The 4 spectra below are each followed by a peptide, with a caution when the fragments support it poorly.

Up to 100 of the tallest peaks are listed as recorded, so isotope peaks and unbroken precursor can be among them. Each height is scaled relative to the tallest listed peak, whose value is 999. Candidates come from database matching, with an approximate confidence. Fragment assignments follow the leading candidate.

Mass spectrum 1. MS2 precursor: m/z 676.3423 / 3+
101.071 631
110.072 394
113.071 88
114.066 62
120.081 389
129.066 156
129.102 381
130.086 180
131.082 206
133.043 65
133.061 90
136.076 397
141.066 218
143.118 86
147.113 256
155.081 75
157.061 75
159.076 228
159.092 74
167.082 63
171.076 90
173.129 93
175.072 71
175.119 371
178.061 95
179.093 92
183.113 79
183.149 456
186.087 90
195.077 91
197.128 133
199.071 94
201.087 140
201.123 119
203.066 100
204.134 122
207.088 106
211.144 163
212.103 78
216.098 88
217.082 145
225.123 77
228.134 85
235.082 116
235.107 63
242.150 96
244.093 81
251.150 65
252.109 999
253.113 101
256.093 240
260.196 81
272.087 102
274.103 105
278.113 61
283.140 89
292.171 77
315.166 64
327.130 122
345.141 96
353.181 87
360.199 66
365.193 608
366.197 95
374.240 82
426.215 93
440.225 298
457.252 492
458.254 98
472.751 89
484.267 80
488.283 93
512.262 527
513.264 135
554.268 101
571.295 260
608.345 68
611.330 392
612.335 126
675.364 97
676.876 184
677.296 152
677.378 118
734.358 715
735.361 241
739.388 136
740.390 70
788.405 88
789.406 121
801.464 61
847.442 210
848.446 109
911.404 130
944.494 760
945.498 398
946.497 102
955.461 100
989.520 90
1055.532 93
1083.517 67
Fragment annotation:
| m/z | ion |
|---|---|
| 101.07 | immonium Q |
| 110.07 | immonium H |
| 120.08 | immonium F |
| 136.08 | immonium Y |
| 155.08 | int. PG |
| 175.12 | y(1) |
| 183.15 | int. PI-CO |
| 186.09 | int. GQ |
| 199.07 | int. TD-H2O |
| 211.14 | int. PI |
| 212.10 | int. NP |
| 216.10 | int. DQ-CO |
| 217.08 | int. TD |
| 228.13 | int. VQ |
| 244.09 | int. DQ |
| 251.15 | int. HI |
| 252.11 | b(2) |
| 253.11 | b(2) iso1 |
| 278.11 | int. YN |
| 283.14 | int. PGQ |
| 327.13 | int. QTD-H2O |
| 345.14 | int. QTD |
| 360.20 | y(3) |
| 365.19 | b(3) |
| 366.20 | b(3) iso1 |
| 440.23 | y(4)-NH3 |
| 457.25 | y(4) |
| 458.25 | y(4) iso1 |
| 472.75 | y(8)^2 |
| 484.27 | a(4) |
| 512.26 | b(4) |
| 513.26 | b(4) iso1 |
| 554.27 | y(5)-NH3 |
| 571.30 | y(5) |
| 611.33 | b(5) |
| 612.34 | b(5) iso1 |
| 734.36 | y(6) |
| 735.36 | y(6) iso1 |
| 739.39 | b(6) |
| 740.39 | b(6) iso1 |
| 847.44 | y(7) |
| 848.45 | y(7) iso1 |
| 944.49 | y(8) |
| 945.50 | y(8) iso1 |
| 946.50 | y(8) iso2 |
| 955.46 | b(8) |
| 1055.53 | y(9)-NH3 |
| 1083.52 | b(9) |
Top candidate: [Carbamidomethyl]-GHIFVQTDQPIYNPGQR
Confidence: more likely than not, 65%
Lower-ranked matches: GH[Carbamidomethyl]IFVQTDQPIYNPGQR (less likely, 10%); anything else (less likely, 25%)
Too few site-determining ions to place the modification firmly.

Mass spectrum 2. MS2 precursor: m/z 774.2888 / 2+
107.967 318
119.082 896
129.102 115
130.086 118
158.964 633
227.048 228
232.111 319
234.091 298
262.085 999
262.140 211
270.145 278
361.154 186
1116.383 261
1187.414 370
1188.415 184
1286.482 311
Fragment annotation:
| m/z | ion |
|---|---|
| 129.10 | y(1)-H2O |
| 130.09 | y(1)-NH3 |
| 234.09 | a(2) |
| 262.09 | b(2) |
| 262.14 | y(2) |
| 361.15 | b(3) |
| 1116.38 | y(9) |
| 1187.41 | y(10) |
| 1188.42 | y(10) iso1 |
| 1286.48 | y(11) |
Top candidate: TC[Carbamidomethyl]VADENAENC[Carbamidomethyl]DK, carrying a sodium ion in place of a proton (+21.982 Da) at an undetermined site
Confidence: about even, 40%
Lower-ranked matches: anything else (about even, 60%)

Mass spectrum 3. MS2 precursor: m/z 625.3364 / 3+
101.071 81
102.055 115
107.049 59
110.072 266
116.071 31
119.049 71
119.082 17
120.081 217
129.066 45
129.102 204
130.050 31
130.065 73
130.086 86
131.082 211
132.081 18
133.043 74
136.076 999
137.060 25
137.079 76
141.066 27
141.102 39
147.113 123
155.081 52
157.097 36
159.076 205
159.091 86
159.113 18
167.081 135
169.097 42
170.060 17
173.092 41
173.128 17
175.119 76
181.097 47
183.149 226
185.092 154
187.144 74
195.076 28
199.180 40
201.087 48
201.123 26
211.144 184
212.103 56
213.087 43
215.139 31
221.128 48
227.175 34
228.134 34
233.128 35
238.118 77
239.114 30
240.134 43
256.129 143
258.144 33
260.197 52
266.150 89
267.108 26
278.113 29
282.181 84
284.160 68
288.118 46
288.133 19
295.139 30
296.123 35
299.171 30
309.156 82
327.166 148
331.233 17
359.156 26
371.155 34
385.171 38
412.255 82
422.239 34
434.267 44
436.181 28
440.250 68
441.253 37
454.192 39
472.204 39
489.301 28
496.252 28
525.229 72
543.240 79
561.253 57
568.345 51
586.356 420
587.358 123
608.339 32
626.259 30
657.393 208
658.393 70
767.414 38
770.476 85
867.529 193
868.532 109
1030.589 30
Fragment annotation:
| m/z | ion |
|---|---|
| 102.06 | immonium E |
| 129.10 | y(1)-H2O |
| 130.09 | y(1)-NH3 |
| 131.08 | a(2) |
| 136.08 | immonium Y |
| 137.08 | immonium Y iso1 |
| 141.07 | b(2)-H2O |
| 141.10 | int. AP-CO |
| 147.11 | y(1) |
| 155.08 | int. PG |
| 157.10 | int. PS-CO |
| 159.08 | b(2) |
| 167.08 | int. PS-H2O |
| 169.10 | int. AP |
| 173.09 | int. TA |
| 183.15 | int. PL-CO |
| 185.09 | int. PS |
| 201.09 | int. AE |
| 211.14 | int. PL |
| 238.12 | int. APS-H2O |
| 256.13 | int. APS |
| 260.20 | y(2) |
| 266.15 | int. PSV-H2O |
| 282.18 | int. PLA |
| 284.16 | int. PSV |
| 288.12 | b(3) |
| 327.17 | int. APGT |
| 331.23 | y(3) |
| 371.16 | b(4)-H2O |
| 434.27 | y(9)^2 |
| 440.25 | int. PGTAL |
| 441.25 | int. PGTAL iso1 |
| 472.20 | b(5)-H2O |
| 489.30 | y(5) |
| 543.24 | b(6)-H2O |
| 561.25 | b(6) |
| 568.35 | y(6)-H2O |
| 586.36 | y(6) |
| 587.36 | y(6) iso1 |
| 657.39 | y(7) |
| 658.39 | y(7) iso1 |
| 770.48 | y(8) |
| 867.53 | y(9) |
| 868.53 | y(9) iso1 |
| 1030.59 | y(10) |
Top candidate: SAETTAPSVYPLAPGTALK
Confidence: almost certain, 99%
Lower-ranked matches: n/a

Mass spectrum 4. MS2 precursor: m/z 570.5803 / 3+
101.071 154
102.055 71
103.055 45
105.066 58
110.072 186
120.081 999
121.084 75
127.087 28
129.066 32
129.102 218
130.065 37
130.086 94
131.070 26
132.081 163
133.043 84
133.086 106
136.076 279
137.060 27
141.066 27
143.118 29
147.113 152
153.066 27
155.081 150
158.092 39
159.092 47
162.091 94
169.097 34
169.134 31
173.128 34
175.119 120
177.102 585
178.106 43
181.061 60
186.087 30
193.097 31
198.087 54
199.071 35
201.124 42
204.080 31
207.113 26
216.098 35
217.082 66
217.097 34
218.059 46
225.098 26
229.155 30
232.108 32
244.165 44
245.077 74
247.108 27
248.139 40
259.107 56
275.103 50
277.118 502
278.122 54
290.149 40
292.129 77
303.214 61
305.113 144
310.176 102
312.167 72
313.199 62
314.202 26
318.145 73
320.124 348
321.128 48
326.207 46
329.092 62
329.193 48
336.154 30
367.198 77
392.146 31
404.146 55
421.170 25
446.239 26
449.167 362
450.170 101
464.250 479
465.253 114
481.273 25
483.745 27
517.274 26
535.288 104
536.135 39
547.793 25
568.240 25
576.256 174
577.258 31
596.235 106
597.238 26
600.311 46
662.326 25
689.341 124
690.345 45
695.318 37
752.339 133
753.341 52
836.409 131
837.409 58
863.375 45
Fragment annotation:
| m/z | ion |
|---|---|
| 101.07 | immonium Q |
| 102.06 | immonium E |
| 120.08 | immonium F |
| 121.08 | immonium F iso1 |
| 127.09 | int. PG-CO |
| 129.10 | y(1)-H2O |
| 130.09 | y(1)-NH3 |
| 133.04 | immonium C(cam) |
| 136.08 | immonium Y |
| 147.11 | y(1) |
| 155.08 | int. PG |
| 158.09 | int. QG-CO |
| 169.10 | int. AP |
| 177.10 | a(1) |
| 178.11 | a(1) iso1 |
| 186.09 | int. QG |
| 198.09 | int. SQ-H2O |
| 216.10 | int. SQ |
| 217.08 | int. DE-CO |
| 218.06 | int. GC[Carbamidomethyl] |
| 245.08 | int. DE |
| 259.11 | int. EF-H2O |
| 277.12 | int. EF |
| 278.12 | int. EF iso1 |
| 292.13 | a(2) |
| 310.18 | y(2) |
| 318.15 | int. PGY |
| 320.12 | b(2) |
| 321.13 | b(2) iso1 |
| 367.20 | y(3) |
| 392.15 | int. DEF |
| 421.17 | a(3) |
| 446.24 | y(4)-H2O |
| 449.17 | b(3) |
| 450.17 | b(3) iso1 |
| 464.25 | y(4) |
| 465.25 | y(4) iso1 |
| 535.29 | y(5) |
| 568.24 | a(4) |
| 596.24 | b(4) |
| 597.24 | b(4) iso1 |
| 695.32 | y(6) |
| 752.34 | y(7) |
| 753.34 | y(7) iso1 |
| 863.38 | y(8)-NH3 |
Top candidate: [Carbamidomethyl]-FDEFFSQGC[Carbamidomethyl]APGYK
Confidence: more likely than not, 75%
Lower-ranked matches: anything else (less likely, 25%)

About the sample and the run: The sample originates from Rattus norvegicus. Peptides were produced with trypsin as the protease.